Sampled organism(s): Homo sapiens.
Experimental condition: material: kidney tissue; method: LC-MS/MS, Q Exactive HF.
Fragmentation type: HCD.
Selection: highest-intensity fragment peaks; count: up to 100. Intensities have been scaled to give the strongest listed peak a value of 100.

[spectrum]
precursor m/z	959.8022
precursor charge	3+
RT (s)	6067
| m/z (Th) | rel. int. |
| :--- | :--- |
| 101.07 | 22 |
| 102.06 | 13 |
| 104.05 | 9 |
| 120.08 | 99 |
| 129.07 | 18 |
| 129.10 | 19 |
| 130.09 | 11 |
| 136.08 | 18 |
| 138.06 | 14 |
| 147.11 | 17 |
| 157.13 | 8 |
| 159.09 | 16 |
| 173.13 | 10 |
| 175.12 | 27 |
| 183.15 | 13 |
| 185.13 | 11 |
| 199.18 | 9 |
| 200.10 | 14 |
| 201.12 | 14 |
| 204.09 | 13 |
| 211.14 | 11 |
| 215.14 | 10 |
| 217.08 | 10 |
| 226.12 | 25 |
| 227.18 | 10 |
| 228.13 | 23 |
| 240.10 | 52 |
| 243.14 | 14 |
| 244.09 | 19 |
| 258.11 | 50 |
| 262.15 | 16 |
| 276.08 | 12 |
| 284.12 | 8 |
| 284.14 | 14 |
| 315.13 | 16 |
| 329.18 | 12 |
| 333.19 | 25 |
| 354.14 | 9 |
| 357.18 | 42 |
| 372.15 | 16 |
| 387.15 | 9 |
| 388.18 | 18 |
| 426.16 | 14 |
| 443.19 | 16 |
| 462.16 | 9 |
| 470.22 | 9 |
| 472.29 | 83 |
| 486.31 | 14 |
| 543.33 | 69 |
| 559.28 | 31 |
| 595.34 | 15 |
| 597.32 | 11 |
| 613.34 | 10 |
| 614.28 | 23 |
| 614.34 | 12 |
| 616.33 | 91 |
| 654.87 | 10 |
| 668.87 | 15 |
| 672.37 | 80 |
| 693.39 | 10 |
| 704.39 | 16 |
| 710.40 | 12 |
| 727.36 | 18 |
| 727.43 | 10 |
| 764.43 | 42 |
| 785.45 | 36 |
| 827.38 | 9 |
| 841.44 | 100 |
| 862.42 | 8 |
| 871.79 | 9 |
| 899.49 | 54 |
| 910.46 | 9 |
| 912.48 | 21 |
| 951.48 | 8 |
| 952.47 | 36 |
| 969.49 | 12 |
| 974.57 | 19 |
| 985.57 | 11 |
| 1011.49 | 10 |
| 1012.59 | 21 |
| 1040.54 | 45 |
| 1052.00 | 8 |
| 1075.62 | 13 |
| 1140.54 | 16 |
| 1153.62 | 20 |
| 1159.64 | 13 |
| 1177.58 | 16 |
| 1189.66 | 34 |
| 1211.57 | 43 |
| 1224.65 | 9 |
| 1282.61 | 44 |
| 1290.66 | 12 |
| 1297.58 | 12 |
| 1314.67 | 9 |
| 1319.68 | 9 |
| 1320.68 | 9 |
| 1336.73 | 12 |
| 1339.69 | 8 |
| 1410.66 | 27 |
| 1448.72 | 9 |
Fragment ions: 841.44 y6, 120.08 imm F, 616.33 y4, 240.10 b2-H2O, 258.11 b2, 1040.54 y8, 1282.61 b11, 1211.57 b10, 357.18 b3, 952.47 y7-NH3, 1410.66 b12, 333.19 y2, 614.28 b5, 101.07 imm Q, 1153.62 y9, 129.10 y1-H2O, 727.36 b6, 147.11 y1, 315.13 internal QDA, 159.09 imm W, 443.19 internal AQQD, 1140.54 b9, 372.15 internal QQD, 102.06 a1, 329.18 a3, 969.49 y7, 130.09 y1-NH3, 1011.49 b8, 1224.65 y10, 470.22 internal PWW, 827.38 b14++, 1339.69 y11
Assignment: (+42.01)-SQVQELFHEAAQQDALAQPQPWWK (confidence 0.99)
Calculated mass: 2876.3882 Da
Bond coverage: 18 of 23
Observed mass: 2876.385 Da
Order taken from the database: S1-Q2, Q4-E5, F7-H8, P19-Q20, P21-W22